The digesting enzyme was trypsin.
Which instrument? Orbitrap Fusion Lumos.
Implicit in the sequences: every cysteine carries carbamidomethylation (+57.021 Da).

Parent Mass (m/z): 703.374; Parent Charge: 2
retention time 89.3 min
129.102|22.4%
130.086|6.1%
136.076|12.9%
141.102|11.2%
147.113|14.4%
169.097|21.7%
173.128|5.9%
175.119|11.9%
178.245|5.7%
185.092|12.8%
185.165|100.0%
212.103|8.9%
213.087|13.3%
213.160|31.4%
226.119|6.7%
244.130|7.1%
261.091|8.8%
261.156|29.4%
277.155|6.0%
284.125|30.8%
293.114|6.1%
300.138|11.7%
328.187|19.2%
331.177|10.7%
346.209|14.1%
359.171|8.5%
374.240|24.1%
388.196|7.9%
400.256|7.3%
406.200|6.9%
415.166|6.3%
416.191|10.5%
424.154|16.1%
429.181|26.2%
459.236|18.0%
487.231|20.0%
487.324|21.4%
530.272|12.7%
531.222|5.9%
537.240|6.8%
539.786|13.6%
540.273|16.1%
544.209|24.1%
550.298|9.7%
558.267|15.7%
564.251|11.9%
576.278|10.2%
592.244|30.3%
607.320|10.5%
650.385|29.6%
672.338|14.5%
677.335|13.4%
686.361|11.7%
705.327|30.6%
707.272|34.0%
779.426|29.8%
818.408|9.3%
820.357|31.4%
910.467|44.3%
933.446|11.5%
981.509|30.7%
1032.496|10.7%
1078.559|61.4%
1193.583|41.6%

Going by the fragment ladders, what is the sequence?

Precursor m/z = 703.374, charge = 2+, neutral mass = 1404.733 Da.

Start at 19.018 (water plus a proton) and follow the y series from the C-terminus:
y1 147.113: +128.095 = K
y2 261.156: +114.043 = N
y3 374.240: +113.084 = L/I
y4 487.324: +113.084 = L/I
y5 650.385: +163.061 = Y
y6 779.426: +129.041 = E
y7 910.467: +131.041 = M
y8 981.509: +71.042 = A
y9 1078.559: +97.050 = P
y10 1193.583: +115.024 = D
MH+ - last y ion: 212.16 = a gap consistent with L/I + V

We read the b series from the N-terminus, starting from a proton (1.007):
b2 213.160: +212.153 = a gap consistent with L/I + V
b3 328.187: +115.027 = D
b? 1032.496: +704.309 = an unassigned stretch
From: last b ion; to: whole peptide (MH+ - H2O); difference: 355.23 = an unassigned stretch

So far the sequence reads <212.153>DPAMEYLLNK, with masses in place of the unread parts. Each L may be isoleucine.

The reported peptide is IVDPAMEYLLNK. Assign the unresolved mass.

IV accounts for the 212.153 gap (calc. 212.152).
Total: 1404.732 Da calculated, 1404.733 Da from the precursor.

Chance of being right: 99%
What each peak is:
y1	147.113
y2	261.156
y3	374.240
y4	487.324
y5	650.385
y6	779.426
y7	910.467
y8	981.509
y9	1078.559
y9++	539.786
y10	1193.583
b2	213.160
b3	328.187
b9	1032.496
y1-H2O	129.102
y1-NH3	130.086
y2-NH3	244.130
a2	185.165
int. PA-CO	141.102
int. PA	169.097
int. DP-CO	185.092
int. DP	213.087
int. ME	261.091
int. YL	277.155
int. DPA	284.125
int. EY	293.114
int. PAM	300.138
int. EYL	406.200
int. DPAM	415.166
int. MEY	424.154
int. PAME	429.181
int. MEYL	537.240
int. PAMEY	592.244
int. PAMEYL	705.327
Y immonium	136.076